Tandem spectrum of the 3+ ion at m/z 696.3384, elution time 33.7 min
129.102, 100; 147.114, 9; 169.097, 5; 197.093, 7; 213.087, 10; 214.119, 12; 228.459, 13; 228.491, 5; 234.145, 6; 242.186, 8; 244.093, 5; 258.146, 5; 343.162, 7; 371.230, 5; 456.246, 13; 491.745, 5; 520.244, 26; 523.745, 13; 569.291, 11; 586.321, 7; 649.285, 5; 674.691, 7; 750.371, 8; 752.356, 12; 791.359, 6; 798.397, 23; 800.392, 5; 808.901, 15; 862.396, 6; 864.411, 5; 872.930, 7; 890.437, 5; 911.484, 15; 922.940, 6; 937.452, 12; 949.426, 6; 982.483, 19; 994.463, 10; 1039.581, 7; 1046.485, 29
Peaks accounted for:
147.114: y1
234.145: y2
791.359: y7
752.356: y13^2
808.901: y14^2
872.930: y15^2
937.452: y16^2
994.463: y17^2
214.119: b2
343.162: b3
129.102: y1-H2O
800.392: y14-NH3^2
864.411: y15-NH3^2
197.093: b2-NH3
Sequence: VNEQLALRNEEAENENSK, probability 90%
Molecular formula: C84H139N27O35
Share of listed intensity explained: 45%
Cleavages seen: 8 of 17
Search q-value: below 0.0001
Species: Homo sapiens
Measured neutral mass: 2085.993 Da
Another precursor seems to contribute: KLETNPDIKPSNVEPM[Oxidation]EK (3+), giving b2 242.186, b3 371.230, y4 520.244, b5 586.321, y5 649.285, b7 798.397, y7 862.396, b8 911.484, y8 949.426, b9 1039.581, y9 1046.485

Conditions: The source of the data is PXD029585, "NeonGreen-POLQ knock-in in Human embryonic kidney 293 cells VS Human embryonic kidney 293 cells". The material is from Homo sapiens. Sample conditions: strain: HEK-293T; material: nuclear extract; extract: mNeonGreen-Trap immunoprecipitation. The proteins were cleaved with trypsin. The peptide ions were fragmented by HCD; the mass spectrometer was Orbitrap Exploris 480.